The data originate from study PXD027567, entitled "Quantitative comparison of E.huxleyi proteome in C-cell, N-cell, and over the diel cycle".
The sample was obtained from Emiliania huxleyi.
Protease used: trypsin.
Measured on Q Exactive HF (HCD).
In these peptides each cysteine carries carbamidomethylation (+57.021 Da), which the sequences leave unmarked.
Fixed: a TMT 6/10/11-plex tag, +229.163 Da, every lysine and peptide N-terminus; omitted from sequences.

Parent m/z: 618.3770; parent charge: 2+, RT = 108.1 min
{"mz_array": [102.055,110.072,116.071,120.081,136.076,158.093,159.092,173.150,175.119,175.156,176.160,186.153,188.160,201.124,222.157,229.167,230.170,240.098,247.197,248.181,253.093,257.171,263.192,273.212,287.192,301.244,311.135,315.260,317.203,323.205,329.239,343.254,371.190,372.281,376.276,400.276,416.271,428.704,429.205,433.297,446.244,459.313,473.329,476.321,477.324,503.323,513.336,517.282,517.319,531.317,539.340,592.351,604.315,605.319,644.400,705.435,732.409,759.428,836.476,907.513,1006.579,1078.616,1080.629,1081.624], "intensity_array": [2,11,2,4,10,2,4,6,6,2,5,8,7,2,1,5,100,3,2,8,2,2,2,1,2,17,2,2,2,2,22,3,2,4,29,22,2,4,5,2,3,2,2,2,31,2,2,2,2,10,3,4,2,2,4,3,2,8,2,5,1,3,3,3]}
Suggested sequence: VAMLDTK - 0.99
Mods: only the fixed ones
Molecular formula: C49[13C]8H100N10[15N]2O15S
Theoretical neutral mass: 1234.7361 Da
Precursor error: +2.7 ppm
Bond coverage: 6 of 6
Observed mass: 1234.739 Da
Residues the ladder does not order: none
Fragment ions: cleaved tag at 230.170; a1 at 301.244; b1 at 329.239; a2 at 372.281; y1 at 376.276; b2 at 400.276; y2-H2O at 459.313; y2 at 477.324; a3 at 503.323; b3 at 531.317; y3 at 592.351; b4 at 644.400; y4 at 705.435; b5 at 759.428; y5 at 836.476; y6 at 907.513